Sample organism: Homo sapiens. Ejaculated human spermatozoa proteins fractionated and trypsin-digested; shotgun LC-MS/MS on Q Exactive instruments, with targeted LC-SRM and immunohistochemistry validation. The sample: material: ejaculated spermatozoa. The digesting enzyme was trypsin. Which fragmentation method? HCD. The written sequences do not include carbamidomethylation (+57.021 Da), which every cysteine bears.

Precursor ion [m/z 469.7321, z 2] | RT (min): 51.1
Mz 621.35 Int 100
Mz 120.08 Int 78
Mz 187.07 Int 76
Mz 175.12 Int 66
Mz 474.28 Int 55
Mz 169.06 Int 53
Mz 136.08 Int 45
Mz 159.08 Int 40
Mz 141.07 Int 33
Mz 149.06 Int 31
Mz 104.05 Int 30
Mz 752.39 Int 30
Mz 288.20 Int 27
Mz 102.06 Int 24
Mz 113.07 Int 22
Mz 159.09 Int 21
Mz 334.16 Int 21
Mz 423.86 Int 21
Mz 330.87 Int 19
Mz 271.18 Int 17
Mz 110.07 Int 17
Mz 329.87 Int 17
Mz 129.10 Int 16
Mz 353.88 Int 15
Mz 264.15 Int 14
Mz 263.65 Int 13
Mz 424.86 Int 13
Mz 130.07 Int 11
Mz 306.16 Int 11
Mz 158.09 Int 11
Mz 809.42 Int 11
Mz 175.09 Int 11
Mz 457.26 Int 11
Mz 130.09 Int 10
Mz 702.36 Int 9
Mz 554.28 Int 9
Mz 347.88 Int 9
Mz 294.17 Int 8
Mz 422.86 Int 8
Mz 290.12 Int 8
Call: [Acetyl]-SGMFWLR
Conf.: 99%
Modifications: acetylation on the N-terminus; Formula: C44H63N11O10S; Precursor error: +1.7 ppm; Source protein: Cytochrome b-c1 complex subunit 1, mitochondrial (UQCRC1, P31930); Residues: 473-479; Observed mass: 937.450 Da
Fragment assignments:
ion	m/z
a1	102.06
imm(M)	104.05
imm(F)	120.08
y1-NH3	158.09
a2	159.08
imm(W)	159.09
b2-H2O	169.06
y1	175.12
b2	187.07
y2-NH3	271.18
y2	288.20
a3	290.12
internal FW-CO	306.16
internal FW	334.16
y3-NH3	457.26
y3	474.28
y4	621.35
y5	752.39
y6	809.42